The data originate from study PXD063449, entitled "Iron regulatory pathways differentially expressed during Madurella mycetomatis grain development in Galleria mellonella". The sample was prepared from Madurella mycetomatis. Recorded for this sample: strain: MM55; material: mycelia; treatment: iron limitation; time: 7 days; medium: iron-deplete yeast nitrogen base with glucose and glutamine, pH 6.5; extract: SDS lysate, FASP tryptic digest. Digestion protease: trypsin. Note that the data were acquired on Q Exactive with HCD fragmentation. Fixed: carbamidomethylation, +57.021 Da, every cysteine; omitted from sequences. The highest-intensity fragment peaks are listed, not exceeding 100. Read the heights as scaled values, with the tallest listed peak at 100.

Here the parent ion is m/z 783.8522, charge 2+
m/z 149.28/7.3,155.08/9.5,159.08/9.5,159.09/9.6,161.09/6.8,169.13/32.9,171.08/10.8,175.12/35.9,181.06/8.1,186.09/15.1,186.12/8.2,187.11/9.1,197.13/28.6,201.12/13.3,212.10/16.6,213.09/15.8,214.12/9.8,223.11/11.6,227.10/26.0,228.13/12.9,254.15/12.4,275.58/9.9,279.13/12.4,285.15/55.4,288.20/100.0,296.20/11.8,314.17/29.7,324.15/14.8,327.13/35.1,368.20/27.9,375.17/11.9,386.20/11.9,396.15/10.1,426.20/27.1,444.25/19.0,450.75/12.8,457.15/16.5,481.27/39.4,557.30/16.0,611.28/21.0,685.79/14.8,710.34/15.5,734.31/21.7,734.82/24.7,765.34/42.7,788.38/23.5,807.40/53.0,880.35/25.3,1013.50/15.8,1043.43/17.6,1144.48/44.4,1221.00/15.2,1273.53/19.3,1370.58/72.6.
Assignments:
m/z 175.12: y1
m/z 288.20: y2
m/z 765.34: y6
m/z 880.35: y7
m/z 1043.43: y8
m/z 1144.48: y9
m/z 1273.53: y10
m/z 1370.58: y11
m/z 685.79: y11++
m/z 734.31: y12++
m/z 197.13: b2
m/z 386.20: y3-NH3
m/z 169.13: a2
m/z 324.15: internal PPE
Suggested sequence: VPPETYDAMCDLR (prob. 99%)
Modified residues: only the fixed ones
Formula: C66H103N17O23S2
Monoisotopic mass: 1565.6854 Da
Mass error: +2.8 ppm
Share of listed intensity explained: 40%
Bonds covered: 9 of 12
From protein: Hydroxymethylglutaryl-CoA synthase (MMYC01_206397, A0A175W068)
Location: 410-422
Precursor neutral mass: 1565.690 Da
Specificity: one end was not made by the enzyme
Order taken from the database: A8-D11